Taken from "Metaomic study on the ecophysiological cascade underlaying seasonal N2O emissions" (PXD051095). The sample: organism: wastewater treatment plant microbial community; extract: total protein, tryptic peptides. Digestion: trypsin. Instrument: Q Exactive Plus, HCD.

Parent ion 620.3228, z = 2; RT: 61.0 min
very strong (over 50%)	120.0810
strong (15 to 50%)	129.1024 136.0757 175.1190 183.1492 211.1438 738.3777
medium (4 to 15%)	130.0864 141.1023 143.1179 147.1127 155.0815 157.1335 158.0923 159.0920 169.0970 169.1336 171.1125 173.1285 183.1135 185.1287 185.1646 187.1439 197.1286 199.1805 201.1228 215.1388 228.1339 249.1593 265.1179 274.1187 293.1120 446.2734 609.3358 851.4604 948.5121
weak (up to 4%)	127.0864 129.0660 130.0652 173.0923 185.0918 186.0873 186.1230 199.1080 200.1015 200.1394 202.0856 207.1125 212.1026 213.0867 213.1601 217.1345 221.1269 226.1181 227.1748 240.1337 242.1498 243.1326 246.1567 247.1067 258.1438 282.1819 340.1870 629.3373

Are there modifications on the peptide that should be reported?
None.

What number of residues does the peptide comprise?
A total of 11 residues.

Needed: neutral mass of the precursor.
Take the m/z, subtract 1.00728, multiply what remains by 2, and you get 1238.631 Da.

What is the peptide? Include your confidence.
GSFPIEYTVAR
P(correct): 99%
Alternatives: none

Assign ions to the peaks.
ion	m/z
imm(F)	120.0810
imm(Y)	136.0757
internal VA-CO	143.1179
y(1)-NH3	158.0923
internal VA	171.1125
internal TV-CO	173.1285
y(1)	175.1190
internal TV-H2O	183.1135
internal PI-CO	183.1492
internal TV	201.1228
internal PI	211.1438
internal IE-CO	215.1388
internal IE	243.1326
y(2)	246.1567
internal YT-H2O	247.1067
internal YT	265.1179
b(3)-H2O	274.1187
internal EY	293.1120
internal PIE	340.1870
y(4)	446.2734
y(5)	609.3358
y(6)	738.3777
y(7)	851.4604
y(8)	948.5121